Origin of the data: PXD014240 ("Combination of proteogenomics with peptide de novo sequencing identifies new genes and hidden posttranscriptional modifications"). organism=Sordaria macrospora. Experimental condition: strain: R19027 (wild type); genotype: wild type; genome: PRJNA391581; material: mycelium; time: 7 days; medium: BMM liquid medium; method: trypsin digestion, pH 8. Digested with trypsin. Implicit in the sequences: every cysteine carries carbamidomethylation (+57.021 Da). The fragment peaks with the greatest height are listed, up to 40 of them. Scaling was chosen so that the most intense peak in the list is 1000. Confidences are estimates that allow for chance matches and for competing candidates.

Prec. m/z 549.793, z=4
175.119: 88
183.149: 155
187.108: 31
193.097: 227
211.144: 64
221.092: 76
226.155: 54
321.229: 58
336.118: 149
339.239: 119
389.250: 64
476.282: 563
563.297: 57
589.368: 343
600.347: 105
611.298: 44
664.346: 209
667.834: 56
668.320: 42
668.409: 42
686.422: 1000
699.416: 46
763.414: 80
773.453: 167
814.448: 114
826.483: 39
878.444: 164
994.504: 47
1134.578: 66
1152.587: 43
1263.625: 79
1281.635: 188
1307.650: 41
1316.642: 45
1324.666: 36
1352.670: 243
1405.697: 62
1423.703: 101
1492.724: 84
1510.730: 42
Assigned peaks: 175.119 -> y1+; 389.250 -> y3+; 476.282 -> y4+; 589.368 -> y5+; 686.422 -> y6+; 773.453 -> y7+; 226.155 -> b2+; 339.239 -> b3+; 1152.587 -> b11+; 1281.635 -> b12+; 1352.670 -> b13+; 1423.703 -> b14+; 1510.730 -> b15+; 668.409 -> y6-H2O+; 826.483 -> y8-H2O+; 321.229 -> b3-H2O+; 1134.578 -> b11-H2O+; 1263.625 -> b12-H2O+; 667.834 -> b13-H2O++; 668.320 -> b13-NH3++; 1405.697 -> b14-H2O+; 1492.724 -> b15-H2O+; 1324.666 -> a13+; 183.149 -> int. PL-CO; 211.144 -> int. PL
Suggested sequence: KPLPDKAEDGTEAASPLSTIR (confident)
PTMs: none | Chemical formula: C94H158N26O34 | Calculated mass: 2195.1434 Da | Share of listed intensity explained: 73% | Protein: Uncharacterized protein (SMACR_00110, A0A8S8ZVM6) | Observed mass: 2195.143 Da | Stretches of unproven order: K1-P2, P4-T11, T19-I20
Probably co-isolated: GYDVTM[+15.9949]IQR (2+), giving 221.092 -> b2+; 336.118 -> b3+; 563.297 -> y4+; 664.346 -> y5+; 763.414 -> y6+; 878.444 -> y7+